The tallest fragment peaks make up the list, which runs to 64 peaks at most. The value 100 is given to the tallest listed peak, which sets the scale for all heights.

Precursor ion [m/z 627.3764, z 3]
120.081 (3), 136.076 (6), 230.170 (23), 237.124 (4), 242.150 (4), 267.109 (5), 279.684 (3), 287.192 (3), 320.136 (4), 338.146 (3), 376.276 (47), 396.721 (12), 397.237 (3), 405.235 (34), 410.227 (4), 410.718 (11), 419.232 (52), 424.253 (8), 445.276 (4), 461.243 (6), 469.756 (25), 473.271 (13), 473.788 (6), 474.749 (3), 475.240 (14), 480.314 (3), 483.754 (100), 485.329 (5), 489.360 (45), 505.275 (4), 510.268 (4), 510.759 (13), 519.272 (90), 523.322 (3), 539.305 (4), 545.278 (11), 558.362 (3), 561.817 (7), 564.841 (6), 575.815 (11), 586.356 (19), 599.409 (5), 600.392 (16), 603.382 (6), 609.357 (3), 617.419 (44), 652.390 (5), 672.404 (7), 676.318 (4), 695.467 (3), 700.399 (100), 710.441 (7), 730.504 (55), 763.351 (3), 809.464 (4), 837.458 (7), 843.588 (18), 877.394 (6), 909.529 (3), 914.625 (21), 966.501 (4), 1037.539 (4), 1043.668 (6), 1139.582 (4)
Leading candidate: [TMT6plex]-GWLNHEAILQLK[TMT6plex] (secure)
Chemical formula: C82[13C]8H144N20[15N]2O21
Calculated monoisotopic mass: 1879.1085 Da
Error: -0.6 ppm
Bond coverage: 11 of 11
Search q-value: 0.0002
Observed mass: 1879.107 Da
Residues whose order the peaks leave open: none
Explained peaks:
  376.276 y1 +K[TMT6plex]
  489.360 y2 +L
  617.419 y3 +Q
  730.504 y4 +L
  843.588 y5 +I
  914.625 y6 +A
  1043.668 y7 +E
  287.192 b1 +[TMT6plex]-G
  473.271 b2 +W
  586.356 b3 +L
  700.399 b4 +N
  837.458 b5 +H
  419.232 b5^2+
  966.501 b6 +E
  483.754 b6^2+
  1037.539 b7 +A
  519.272 b7^2+
  575.815 b8^2+ +I
  599.409 y3-H2O
  600.392 y3-NH3
  410.227 b5-H2O^2+
  410.718 b5-NH3^2+
  474.749 b6-H2O^2+
  475.240 b6-NH3^2+
  510.268 b7-H2O^2+
  510.759 b7-NH3^2+
  445.276 a2
  558.362 a3
  672.404 a4
  809.464 a5
  242.150 internal LQ
  267.109 internal HE
  320.136 internal HEA-H2O
  338.146 internal HEA
  230.170 intact tag

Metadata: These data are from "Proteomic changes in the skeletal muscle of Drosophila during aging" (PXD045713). This sample is of Drosophila melanogaster origin. Experimental condition: run type: fraction series; strain: w1118; material: thorax (skeletal muscle), male; mixed conditions: age 1 week and 8 weeks; fraction: 11. Protease used: trypsin. The measurements used Orbitrap Fusion as the mass spectrometer and HCD for fragmentation.